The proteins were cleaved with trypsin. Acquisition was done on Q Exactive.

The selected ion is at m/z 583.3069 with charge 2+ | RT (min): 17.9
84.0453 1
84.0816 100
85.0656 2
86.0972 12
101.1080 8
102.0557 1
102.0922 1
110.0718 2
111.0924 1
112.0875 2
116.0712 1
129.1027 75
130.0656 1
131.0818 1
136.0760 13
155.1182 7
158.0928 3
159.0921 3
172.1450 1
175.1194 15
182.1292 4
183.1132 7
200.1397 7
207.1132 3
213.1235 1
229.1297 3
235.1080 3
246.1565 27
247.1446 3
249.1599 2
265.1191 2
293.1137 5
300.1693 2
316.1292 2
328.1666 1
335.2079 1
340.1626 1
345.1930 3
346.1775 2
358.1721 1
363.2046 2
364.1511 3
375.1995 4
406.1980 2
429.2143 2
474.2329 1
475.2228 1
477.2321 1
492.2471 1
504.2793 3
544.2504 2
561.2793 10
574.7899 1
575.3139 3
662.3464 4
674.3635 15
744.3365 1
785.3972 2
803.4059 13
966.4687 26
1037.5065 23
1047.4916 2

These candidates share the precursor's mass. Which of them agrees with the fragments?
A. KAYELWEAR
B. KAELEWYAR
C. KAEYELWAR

Option A. Count the b and y ions that match: 11 for A, 5 for B and 7 for C.

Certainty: confident, 99%
Peak assignments: 84.0453 (E-H2O immonium), 84.0816 (K-NH3 immonium), 86.0972 (L/I immonium), 101.1080 (a(1)), 102.0557 (E immonium), 112.0875 (R-NH3 immonium), 136.0760 (Y immonium), 158.0928 (y(1)-NH3), 159.0921 (W immonium), 172.1450 (a(2)), 175.1194 (y(1)), 182.1292 (b(2)-H2O), 183.1132 (b(2)-NH3), 200.1397 (b(2)), 207.1132 (internal-AY-CO), 229.1297 (y(2)-NH3), 235.1080 (internal-AY), 246.1565 (y(2)), 265.1191 (internal-YE-CO), 293.1137 (internal-YE), 300.1693 (internal-LW), 316.1292 (internal-WE), 335.2079 (a(3)), 345.1930 (b(3)-H2O), 346.1775 (b(3)-NH3), 358.1721 (y(3)-NH3), 363.2046 (b(3)), 364.1511 (internal-AYE), 375.1995 (y(3)), 406.1980 (internal-YEL), 429.2143 (internal-ELW), 474.2329 (b(4)-H2O), 475.2228 (b(4)-NH3), 477.2321 (internal-AYEL), 492.2471 (b(4)), 544.2504 (y(4)-NH3), 561.2793 (y(4)), 574.7899 (p-NH3++), 674.3635 (y(5)), 785.3972 (y(6)-H2O), 803.4059 (y(6)), 966.4687 (y(7)), 1037.5065 (y(8))